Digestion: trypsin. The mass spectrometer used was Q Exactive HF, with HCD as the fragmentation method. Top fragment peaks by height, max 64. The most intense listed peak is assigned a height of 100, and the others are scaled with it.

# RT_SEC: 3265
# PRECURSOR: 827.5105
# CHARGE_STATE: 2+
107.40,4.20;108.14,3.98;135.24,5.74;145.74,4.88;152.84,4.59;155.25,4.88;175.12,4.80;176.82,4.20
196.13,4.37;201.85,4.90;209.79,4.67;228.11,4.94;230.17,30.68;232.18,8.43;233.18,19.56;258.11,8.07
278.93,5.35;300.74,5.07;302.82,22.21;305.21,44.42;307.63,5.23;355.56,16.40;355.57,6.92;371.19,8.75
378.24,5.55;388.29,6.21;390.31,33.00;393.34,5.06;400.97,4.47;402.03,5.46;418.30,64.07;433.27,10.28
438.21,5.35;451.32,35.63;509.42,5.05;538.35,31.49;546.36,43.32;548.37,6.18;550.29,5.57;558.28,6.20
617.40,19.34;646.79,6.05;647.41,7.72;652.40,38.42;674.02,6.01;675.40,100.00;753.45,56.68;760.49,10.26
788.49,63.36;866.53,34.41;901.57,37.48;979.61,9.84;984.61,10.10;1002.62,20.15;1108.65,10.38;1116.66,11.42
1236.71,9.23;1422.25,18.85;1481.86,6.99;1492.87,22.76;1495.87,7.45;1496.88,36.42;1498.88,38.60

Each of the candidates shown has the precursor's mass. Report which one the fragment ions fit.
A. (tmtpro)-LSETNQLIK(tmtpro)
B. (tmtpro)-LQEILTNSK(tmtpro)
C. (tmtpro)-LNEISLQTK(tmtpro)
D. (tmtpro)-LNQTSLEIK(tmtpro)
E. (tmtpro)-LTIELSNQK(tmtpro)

B, which is (tmtpro)-LQEILTNSK(tmtpro).

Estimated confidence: 99%
Labelled peaks: 451.32 is y1; 538.35 is y2; 652.40 is y3; 753.45 is y4; 866.53 is y5; 979.61 is y6; 1108.65 is y7; 1236.71 is y8; 418.30 is b1; 546.36 is b2; 675.40 is b3; 788.49 is b4; 901.57 is b5; 1002.62 is b6; 1116.66 is b7; 984.61 is b6-H2O; 390.31 is a1; 647.41 is a3; 760.49 is a4; 258.11 is QE internal; 371.19 is QEI internal; 305.21 is tag ion